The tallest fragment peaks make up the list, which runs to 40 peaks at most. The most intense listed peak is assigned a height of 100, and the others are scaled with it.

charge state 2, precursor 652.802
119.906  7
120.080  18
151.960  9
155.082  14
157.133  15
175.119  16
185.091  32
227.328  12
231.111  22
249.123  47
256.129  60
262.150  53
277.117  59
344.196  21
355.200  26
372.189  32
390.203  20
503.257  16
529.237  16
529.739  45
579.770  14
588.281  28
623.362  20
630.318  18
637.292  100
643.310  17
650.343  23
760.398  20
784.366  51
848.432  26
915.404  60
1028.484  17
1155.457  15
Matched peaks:
120.080	imm. F
175.119	y1
249.123	a2
262.150	y2
277.117	b2
372.189	b3-18
390.203	b3
579.770	y9-17^2
588.281	y9^2
637.292	y5
784.366	y6
915.404	y7
1028.484	y8
Assignment: EFIMFPYDSR (99%)
Mods: none | Chemical formula: C61H85N13O17S | Monoisotopic mass: 1303.5907 Da | Cleavages seen: 7 of 9 | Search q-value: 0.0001 | Residues whose order the peaks leave open: P6-D8

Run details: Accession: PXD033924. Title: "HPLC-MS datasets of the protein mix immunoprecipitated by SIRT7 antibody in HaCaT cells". organism=Homo sapiens. Sample conditions: strain: HaCaT; material: keratinocyte cell lysate; medium: DMEM with 10% fetal bovine serum. Enzyme: trypsin. Peptides were fragmented with HCD and the spectra were recorded on Orbitrap Fusion.